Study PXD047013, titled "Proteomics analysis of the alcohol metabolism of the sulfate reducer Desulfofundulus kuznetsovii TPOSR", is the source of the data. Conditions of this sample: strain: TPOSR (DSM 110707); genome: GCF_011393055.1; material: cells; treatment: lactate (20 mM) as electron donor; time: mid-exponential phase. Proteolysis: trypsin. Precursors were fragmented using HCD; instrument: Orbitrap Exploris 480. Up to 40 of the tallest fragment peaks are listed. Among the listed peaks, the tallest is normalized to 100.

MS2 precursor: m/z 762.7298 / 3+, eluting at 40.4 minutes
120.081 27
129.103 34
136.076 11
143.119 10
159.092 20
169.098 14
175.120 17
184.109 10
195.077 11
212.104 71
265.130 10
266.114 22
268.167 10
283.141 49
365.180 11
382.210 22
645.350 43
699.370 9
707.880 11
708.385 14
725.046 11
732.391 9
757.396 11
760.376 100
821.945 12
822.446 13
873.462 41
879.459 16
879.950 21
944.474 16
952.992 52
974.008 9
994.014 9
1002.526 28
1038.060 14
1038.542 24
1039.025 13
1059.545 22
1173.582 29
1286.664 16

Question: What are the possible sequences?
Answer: NPAVFDLDKLNWLN(deam)GHYIR
Confidence: 0.99
Also possible: -

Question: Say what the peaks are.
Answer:
m/z 120.081: imm F
m/z 136.076: imm Y
m/z 159.092: imm W
m/z 169.098: PA internal
m/z 175.120: y1
m/z 184.109: a2
m/z 195.077: b2-NH3
m/z 212.104: b2
m/z 265.130: b3-H2O
m/z 266.114: b3-NH3
m/z 268.167: PAV internal
m/z 283.141: b3
m/z 365.180: b4-NH3
m/z 382.210: b4
m/z 645.350: y5
m/z 699.370: y11-NH3^2
m/z 707.880: y11^2
m/z 708.385: y11^2+i
m/z 757.396: b7
m/z 760.376: y6
m/z 821.945: y13^2
m/z 822.446: y13^2+i
m/z 873.462: y7
m/z 879.459: y14^2
m/z 944.474: y15-NH3^2
m/z 952.992: y15^2
m/z 994.014: y16-NH3^2
m/z 1002.526: y16^2
m/z 1059.545: y8
m/z 1173.582: y9
m/z 1286.664: y10

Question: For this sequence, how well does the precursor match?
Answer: Theory gives m/z 762.7270; the error is then +3.6 ppm.